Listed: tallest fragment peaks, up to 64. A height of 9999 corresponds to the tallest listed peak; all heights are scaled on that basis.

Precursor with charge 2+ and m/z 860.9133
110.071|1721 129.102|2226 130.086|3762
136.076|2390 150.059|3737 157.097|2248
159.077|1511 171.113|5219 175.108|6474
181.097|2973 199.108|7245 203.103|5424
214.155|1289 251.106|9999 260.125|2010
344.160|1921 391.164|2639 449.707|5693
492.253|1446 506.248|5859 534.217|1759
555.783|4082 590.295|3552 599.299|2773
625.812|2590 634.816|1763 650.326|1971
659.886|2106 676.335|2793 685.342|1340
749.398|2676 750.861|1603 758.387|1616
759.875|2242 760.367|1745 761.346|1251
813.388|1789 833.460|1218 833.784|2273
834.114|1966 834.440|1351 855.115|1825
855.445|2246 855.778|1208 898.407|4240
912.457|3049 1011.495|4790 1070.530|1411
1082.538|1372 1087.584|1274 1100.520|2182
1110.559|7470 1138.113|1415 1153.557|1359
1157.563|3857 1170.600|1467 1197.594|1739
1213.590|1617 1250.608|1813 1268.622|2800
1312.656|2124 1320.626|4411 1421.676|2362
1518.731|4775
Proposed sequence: TTPTYGDLNHLVSATM
Estimated probability: 0.99
Could also be: n/a
Modifications: none | Elemental formula: C74H117N19O26S | Theoretical neutral mass: 1719.8138 Da | Mass error: -1.0 ppm
Marked peaks: 110.071 [H immonium], 136.076 [Y immonium], 150.059 [y1+], 175.108 [a2+], 203.103 [b2+], 251.106 [y2+], 260.125 [int SAT], 391.164 [y4-H2O+], 534.217 [int PTYGD], 750.861 [y14-H2O++], 758.387 [y7+], 759.875 [y14++], 1082.538 [y10-H2O+], 1157.563 [y11+], 1213.590 [b11+], 1312.656 [b12+], 1320.626 [y12+], 1421.676 [y13+], 1518.731 [y14+]

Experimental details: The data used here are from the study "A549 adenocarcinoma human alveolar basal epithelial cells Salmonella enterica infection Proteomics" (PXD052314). Species in the dataset: Escherichia coli and Homo sapiens. The sample: strain: A549; material: cells. Prep note: protease digestion skipped. The instrument was Orbitrap Exploris 480, and the fragmentation method was HCD.